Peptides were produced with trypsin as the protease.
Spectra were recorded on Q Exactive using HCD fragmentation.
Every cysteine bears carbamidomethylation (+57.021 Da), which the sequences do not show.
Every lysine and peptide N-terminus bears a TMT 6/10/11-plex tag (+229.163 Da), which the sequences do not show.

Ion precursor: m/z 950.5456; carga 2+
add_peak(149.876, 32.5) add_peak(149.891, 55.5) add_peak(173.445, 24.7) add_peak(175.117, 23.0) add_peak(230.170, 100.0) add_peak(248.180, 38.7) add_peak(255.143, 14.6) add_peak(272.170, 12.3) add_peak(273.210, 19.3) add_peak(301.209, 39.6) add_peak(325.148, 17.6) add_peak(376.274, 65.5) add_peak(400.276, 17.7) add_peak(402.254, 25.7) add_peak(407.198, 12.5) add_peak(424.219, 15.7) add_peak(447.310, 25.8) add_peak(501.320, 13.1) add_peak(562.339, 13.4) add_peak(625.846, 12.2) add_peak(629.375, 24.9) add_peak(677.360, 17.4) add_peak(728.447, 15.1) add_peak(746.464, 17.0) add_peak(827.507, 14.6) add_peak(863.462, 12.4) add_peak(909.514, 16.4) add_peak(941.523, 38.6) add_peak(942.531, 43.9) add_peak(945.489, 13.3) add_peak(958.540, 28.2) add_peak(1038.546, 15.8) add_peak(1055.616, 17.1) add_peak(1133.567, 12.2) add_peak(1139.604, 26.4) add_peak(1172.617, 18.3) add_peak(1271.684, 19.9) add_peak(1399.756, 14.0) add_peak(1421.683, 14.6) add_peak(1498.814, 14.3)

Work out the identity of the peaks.
y1 +R at 175.117; y2 +P at 272.170; y8 at 958.540; y10 +VD at 1172.617; y11 +V at 1271.684; y12 +Q at 1399.756; y13 +V at 1498.814; b1 +A at 301.209; b2 +T at 402.254; b3 +V at 501.320; b4 +Q at 629.375; b5 +V at 728.447; b6 +V at 827.507; b7 +D at 942.531; b8 +L at 1055.616; y2-NH3 at 255.143; a1 at 273.210; prec-H2O^2 at 941.523; intact tag at 230.170

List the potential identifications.
ATVQVVDLQVFAQPR
Reliability: near certain, 99%
Alternative assignments: nothing close

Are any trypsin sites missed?
None.

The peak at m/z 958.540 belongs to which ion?
The identity of the m/z 958.540 peak is y8: the last 8 residues (LQVFAQPR), charge 1+.

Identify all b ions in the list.
b1, b2, b3, b4, b5, b6, b7 and b8.

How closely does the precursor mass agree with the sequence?
Expected m/z 950.5463; deviation -0.8 ppm.